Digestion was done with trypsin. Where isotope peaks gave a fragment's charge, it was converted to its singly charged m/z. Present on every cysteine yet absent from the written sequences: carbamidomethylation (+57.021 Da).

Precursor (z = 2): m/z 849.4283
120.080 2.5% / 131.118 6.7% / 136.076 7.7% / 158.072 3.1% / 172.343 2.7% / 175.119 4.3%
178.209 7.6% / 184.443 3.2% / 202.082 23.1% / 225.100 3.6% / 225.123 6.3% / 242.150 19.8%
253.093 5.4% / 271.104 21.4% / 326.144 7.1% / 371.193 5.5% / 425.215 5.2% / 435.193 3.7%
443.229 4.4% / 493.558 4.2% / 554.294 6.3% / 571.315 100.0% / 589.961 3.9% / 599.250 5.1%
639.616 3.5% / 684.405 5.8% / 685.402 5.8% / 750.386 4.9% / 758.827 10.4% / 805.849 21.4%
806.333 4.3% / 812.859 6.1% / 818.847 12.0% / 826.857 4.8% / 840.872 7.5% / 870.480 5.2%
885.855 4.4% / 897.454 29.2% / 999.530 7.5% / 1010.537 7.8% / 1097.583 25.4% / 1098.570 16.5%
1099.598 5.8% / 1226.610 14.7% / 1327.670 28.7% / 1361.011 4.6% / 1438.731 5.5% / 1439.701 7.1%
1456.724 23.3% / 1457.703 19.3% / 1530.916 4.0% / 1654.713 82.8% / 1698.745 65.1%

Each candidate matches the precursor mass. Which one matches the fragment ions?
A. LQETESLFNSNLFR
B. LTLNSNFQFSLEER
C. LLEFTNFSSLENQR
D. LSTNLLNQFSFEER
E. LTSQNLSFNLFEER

A. b and y ions matched in the spectrum: 10 for A, 1 for B, 1 for C, 1 for D and 1 for E.

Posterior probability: 99%
Assigned peaks:
mz,ion
897.454,y7
1327.670,y11
1097.583,y9
1456.724,y12
242.150,b2
1226.610,y10
1010.537,y8
1439.701,y12-NH3
225.123,b2-NH3
371.193,b3
750.386,y6
175.119,y1
120.080,imm(F)